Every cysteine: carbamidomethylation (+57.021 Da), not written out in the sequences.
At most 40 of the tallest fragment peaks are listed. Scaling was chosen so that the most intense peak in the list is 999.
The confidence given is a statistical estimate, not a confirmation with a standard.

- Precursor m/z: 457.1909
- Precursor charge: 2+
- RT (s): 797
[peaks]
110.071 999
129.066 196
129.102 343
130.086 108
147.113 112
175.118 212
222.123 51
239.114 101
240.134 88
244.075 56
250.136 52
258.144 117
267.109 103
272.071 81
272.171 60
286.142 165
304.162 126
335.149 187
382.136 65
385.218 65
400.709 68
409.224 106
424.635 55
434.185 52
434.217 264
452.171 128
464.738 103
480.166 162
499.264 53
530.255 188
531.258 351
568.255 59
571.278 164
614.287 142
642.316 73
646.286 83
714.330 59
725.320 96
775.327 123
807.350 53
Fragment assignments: 110.071 (immonium H) | 434.217 (y3) | 175.118 (y1) | 335.149 (y2) | 286.142 (y4²⁺) | 571.278 (y4) | 480.166 (b4) | 452.171 (a4) | 272.071 (b2) | 642.316 (y5) | 244.075 (a2)
Rank 1: (pyro)-QCAHVCR
Est. probability: 0.99
PTMs: cyclisation to pyroglutamate on the N-terminus
Chemical formula: C35H56N14O11S2
Calculated mass: 912.3694 Da
Mass error: -2.4 ppm
Share of listed intensity explained: 44%
Backbone bonds with an ion: 5 of 6
Protein match: Knottins-like domain-containing protein (LOC100306228, I1K554)
Protein positions: 46-52
Measured neutral mass: 912.367 Da
Stretches of unproven order: Q1-C2

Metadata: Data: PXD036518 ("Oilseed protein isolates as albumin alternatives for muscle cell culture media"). The proteins underwent trypsin digestion. Measured on Orbitrap Exploris 480 (HCD).